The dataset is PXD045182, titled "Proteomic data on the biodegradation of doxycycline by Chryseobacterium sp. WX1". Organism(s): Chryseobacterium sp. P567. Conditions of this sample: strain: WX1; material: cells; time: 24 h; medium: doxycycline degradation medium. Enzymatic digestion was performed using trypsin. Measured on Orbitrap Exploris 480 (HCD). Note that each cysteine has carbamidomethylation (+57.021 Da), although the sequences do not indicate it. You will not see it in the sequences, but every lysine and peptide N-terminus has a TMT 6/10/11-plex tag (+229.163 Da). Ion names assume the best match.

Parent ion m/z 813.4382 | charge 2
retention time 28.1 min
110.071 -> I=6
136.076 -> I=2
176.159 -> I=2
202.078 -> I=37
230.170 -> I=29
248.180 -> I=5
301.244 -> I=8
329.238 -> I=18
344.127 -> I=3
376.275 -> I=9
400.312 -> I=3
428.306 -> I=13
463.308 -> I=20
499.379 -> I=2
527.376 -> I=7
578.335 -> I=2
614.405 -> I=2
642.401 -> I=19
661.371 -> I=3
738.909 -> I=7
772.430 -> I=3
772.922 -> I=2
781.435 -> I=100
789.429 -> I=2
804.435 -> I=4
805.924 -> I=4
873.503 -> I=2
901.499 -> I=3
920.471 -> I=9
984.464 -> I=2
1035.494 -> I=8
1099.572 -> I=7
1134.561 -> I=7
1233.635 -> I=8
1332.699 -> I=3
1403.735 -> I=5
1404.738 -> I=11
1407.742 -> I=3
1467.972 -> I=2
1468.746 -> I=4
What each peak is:
y1	376.275
y2	463.308
y3	578.335
y6	984.464
b1	329.238
b2	428.306
b3	527.376
b4	642.401
b6	901.499
y4-64	661.371
y5-64	789.429
y6-64	920.471
y7-64	1035.494
y8-64	1134.561
y9-64	1233.635
b8-64	1099.572
a1	301.244
a2	400.312
a3	499.379
a4	614.405
a6	873.503
precursor-64^2	781.435
precursor-18^2	804.435
whole tag	230.170
Best match: VVVDMQM(ox)DSK [0.75] or VVVDM(ox)QMDSK [0.25]
Too few site-determining ions to place the modification firmly.